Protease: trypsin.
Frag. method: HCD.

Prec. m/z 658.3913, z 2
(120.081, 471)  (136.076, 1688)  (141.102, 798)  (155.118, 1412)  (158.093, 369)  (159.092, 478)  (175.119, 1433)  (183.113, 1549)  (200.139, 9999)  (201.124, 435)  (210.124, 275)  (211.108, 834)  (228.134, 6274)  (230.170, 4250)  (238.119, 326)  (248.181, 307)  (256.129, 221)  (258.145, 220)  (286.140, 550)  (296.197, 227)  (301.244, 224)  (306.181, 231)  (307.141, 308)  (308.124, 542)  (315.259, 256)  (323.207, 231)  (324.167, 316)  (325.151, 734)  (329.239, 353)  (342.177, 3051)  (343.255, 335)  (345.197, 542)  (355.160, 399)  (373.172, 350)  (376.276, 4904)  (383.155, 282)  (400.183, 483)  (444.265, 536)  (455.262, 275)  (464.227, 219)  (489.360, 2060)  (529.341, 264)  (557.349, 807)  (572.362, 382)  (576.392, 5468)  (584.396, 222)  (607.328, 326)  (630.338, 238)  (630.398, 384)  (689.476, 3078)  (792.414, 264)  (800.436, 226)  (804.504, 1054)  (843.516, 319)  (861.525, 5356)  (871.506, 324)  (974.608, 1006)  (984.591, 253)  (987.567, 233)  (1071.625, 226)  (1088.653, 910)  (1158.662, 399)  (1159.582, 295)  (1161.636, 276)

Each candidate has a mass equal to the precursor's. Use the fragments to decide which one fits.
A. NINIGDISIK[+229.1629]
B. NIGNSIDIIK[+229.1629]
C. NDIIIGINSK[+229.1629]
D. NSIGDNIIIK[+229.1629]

Answer: A
Counting the matched b and y ions gives 11 for A, 4 for B, 1 for C and 2 for D.

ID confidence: confident, 99%
Fragment matches:
* 376.28 = y1 +K[+229.1629]
* 489.36 = y2 +I
* 576.39 = y3 +S
* 689.48 = y4 +I
* 804.50 = y5 +D
* 861.53 = y6 +G
* 974.61 = y7 +I
* 1088.65 = y8 +N
* 228.13 = b2 +NI
* 342.18 = b3 +N
* 455.26 = b4 +I
* 843.52 = y6-H2O
* 1071.63 = y8-NH3
* 210.12 = b2-H2O
* 211.11 = b2-NH3
* 324.17 = b3-H2O
* 325.15 = b3-NH3
* 200.14 = a2
* 183.11 = int(IS-H2O)
* 201.12 = int(IS)
* 286.14 = int(IGD)
* 373.17 = int(GDIS)
* 400.18 = int(NIGD)
* 230.17 = cleaved tag